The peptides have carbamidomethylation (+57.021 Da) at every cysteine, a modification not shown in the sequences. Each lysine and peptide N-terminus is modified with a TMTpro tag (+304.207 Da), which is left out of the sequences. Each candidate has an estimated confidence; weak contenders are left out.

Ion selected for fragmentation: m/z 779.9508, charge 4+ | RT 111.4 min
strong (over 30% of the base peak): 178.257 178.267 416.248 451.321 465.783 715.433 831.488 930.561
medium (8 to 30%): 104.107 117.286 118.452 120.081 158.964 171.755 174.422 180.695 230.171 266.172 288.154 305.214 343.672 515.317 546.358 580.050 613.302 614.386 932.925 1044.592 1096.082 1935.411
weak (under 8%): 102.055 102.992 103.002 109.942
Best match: LQVGEVVTTIPTIGFNVETVTYK - good, 90%
Modifications: only the fixed ones | Chemical formula: C131[13C]14H236N28[15N]4O42 | Precursor mass error: +2.4 ppm | Matched intensity: 43% | Bonds covered: 7 of 22 | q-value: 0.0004 | Source protein: ADP-ribosylation factor-like protein 1 (Arl1, P61211) | Protein positions: 37-59 | Taxon: Mus musculus | Precursor neutral mass: 3115.774 Da
Ion assignments:
* 831.488 = b5
* 715.433 = y3
* 451.321 = y1
* 930.561 = b6
* 614.386 = y2
* 1044.592 = y6
* 546.358 = b2
* 305.214 = intact tag
* 120.081 = imm(F)
* 102.055 = imm(E)

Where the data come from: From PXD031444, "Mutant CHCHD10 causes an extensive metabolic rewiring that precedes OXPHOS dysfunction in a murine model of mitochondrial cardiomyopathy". The sample was prepared from Mus musculus. Experimental condition: material: heart. Protein cleavage by trypsin. The fragmentation method was HCD, and the measurements were made on Orbitrap Fusion Lumos.